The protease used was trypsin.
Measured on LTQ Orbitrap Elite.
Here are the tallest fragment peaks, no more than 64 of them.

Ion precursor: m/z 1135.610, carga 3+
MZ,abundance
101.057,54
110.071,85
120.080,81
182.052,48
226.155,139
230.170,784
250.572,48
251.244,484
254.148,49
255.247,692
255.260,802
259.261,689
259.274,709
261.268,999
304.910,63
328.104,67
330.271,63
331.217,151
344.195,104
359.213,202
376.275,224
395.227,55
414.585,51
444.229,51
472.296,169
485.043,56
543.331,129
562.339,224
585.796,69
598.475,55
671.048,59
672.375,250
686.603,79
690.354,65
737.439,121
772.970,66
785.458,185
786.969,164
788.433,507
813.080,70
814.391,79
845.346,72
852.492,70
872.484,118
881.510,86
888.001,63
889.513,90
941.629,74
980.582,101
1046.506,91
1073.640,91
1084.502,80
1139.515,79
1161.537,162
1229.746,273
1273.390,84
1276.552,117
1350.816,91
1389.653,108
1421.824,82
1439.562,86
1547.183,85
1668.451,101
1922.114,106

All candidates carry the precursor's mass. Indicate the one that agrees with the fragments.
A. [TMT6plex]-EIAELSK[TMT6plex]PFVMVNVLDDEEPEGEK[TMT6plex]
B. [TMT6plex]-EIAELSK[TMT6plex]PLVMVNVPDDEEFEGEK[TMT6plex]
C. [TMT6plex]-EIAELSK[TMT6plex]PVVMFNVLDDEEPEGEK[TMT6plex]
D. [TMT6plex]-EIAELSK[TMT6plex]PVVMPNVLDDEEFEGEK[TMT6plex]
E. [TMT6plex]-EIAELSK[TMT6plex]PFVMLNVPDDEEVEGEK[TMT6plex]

Result: A, [TMT6plex]-EIAELSK[TMT6plex]PFVMVNVLDDEEPEGEK[TMT6plex].

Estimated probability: 99%
Peak assignments:
mz,ion
120.080,immonium F
230.170,tag ion
331.217,a1
344.195,internal-PFV
359.213,b1
376.275,y1
444.229,internal-VMVN
472.296,b2
543.331,b3
562.339,y3
672.375,b4
737.439,b9++
785.458,b5
786.969,b10++
788.433,y5
852.492,b11++
872.484,b6
1046.506,y7
1161.537,y8
1229.746,b7
1276.552,y9
1389.653,y10